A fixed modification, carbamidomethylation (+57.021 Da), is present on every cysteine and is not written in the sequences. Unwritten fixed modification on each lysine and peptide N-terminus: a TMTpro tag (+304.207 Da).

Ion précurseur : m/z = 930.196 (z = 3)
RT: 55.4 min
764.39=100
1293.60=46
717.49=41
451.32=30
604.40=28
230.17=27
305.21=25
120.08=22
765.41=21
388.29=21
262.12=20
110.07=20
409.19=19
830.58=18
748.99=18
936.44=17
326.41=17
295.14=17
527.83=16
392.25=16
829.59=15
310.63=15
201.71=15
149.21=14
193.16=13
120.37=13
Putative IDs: {"SVLLLAYKPMEGNFEEIAR": "90%"}
PTMs: only the fixed ones | Monoisotopic mass: 2787.5490 Da | Matched intensity: 43% | Cleavages seen: 6 of 18 | Observed mass: 2787.566 Da
Ions assigned:
m/z 764.39: y6
m/z 717.49: b4
m/z 604.40: b3
m/z 305.21: whole tag
m/z 120.08: imm F
m/z 830.58: b5
m/z 748.99: b8 2+
m/z 392.25: b1

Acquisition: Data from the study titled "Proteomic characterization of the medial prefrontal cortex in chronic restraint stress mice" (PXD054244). The origin of the sample is Mus musculus. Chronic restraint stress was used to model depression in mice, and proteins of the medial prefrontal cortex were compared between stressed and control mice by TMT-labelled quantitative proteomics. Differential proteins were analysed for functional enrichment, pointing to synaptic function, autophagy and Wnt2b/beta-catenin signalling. Recorded for this sample: material: medial prefrontal cortex. Proteolysis was carried out with trypsin. The mass spectrometer was Orbitrap Fusion Lumos.